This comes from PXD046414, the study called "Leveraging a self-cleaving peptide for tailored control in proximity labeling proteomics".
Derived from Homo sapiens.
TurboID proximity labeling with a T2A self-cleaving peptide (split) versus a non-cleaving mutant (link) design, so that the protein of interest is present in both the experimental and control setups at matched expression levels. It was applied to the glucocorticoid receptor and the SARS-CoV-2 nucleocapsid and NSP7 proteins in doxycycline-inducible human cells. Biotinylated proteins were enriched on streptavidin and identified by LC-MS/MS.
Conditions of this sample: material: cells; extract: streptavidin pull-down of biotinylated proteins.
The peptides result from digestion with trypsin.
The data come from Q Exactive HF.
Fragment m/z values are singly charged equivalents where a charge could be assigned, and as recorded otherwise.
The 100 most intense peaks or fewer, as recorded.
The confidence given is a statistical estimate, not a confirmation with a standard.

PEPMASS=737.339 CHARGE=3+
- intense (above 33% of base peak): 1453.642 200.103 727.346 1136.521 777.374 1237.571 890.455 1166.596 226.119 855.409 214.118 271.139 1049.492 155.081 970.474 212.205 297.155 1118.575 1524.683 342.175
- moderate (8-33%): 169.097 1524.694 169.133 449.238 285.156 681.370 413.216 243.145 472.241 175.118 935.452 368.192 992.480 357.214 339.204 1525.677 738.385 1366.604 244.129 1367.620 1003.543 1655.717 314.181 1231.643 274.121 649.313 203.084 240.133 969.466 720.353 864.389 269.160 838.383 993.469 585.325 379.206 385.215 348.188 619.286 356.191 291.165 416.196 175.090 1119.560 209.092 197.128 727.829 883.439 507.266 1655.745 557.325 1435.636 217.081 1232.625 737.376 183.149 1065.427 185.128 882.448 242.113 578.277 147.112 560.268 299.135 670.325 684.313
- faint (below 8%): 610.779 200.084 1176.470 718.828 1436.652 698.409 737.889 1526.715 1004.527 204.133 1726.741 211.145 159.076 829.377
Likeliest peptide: GAAAAAAAMASETSGHQGYQGFR [confident, 99%]
Intensity explained: 43%
Organism: Homo sapiens
Stretches of unproven order: G1-A3, G21-F22
Ion assignments: 175.118 y1+; 379.206 y3+; 507.266 y4+; 670.325 y5+; 727.346 y6+; 855.409 y7+; 992.480 y8+; 1049.492 y9+; 1136.521 y10+; 1237.571 y11+; 619.286 y11++; 1366.604 y12+; 1453.642 y13+; 1524.683 y14+; 1655.717 y15+; 1726.741 y16+; 200.103 b3+; 271.139 b4+; 342.175 b5+; 413.216 b6+; 838.383 y7-NH3+; 610.779 y11-NH3++; 1435.636 y13-H2O+; 243.145 a4+; 314.181 a5+; 214.118 internal-AAA; 274.121 internal-AAM; 285.156 internal-AAAA; 1525.677 y14+ iso1